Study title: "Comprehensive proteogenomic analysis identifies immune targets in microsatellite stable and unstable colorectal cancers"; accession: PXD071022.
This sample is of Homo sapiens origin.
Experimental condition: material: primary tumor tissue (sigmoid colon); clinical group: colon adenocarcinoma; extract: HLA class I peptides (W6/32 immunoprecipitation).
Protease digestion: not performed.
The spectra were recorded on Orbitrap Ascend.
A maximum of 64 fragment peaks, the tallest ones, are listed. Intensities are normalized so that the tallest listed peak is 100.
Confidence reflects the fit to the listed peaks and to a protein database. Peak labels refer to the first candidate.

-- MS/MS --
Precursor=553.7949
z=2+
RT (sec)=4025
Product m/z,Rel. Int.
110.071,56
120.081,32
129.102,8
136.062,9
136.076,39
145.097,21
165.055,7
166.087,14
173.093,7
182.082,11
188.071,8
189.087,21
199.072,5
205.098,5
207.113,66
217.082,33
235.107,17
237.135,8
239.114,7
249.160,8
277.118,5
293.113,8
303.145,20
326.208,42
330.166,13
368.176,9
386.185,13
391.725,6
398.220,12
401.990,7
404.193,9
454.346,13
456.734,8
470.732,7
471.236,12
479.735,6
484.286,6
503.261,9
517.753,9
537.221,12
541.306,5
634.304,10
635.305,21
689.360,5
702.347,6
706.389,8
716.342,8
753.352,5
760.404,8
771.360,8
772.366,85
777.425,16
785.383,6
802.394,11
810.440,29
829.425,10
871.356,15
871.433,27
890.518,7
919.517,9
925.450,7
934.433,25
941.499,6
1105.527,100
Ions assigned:
120.081 → imm(F)
166.087 → y1+
189.087 → a2+
199.072 → b2-H2O+
217.082 → b2+
277.118 → y2-NH3+
330.166 → b3+
398.220 → b8-H2O++
689.360 → y6-NH3+
706.389 → y6+
760.404 → y7-NH3+
777.425 → y7+
890.518 → y8+
941.499 → b9+
Suggested sequence: SELAGLNKQF
Reliability: high, 90%
Theoretical neutral mass: 1105.5768 Da; Explained intensity: 18%; Bond coverage: 4 of 9; Protein: GRIP and coiled-coil domain-containing protein 2 (GCC2, Q8IWJ2); Position in protein: 406-415
Probably co-isolated: AYVHMVTHF, charge 2, m/z 552.77; its peaks: b2+ 235.107, y2+ 303.145, y3+ 404.193, b4+ 471.236, y4+ 503.261, y5+ 634.304, y6+ 771.360, b7+ 802.394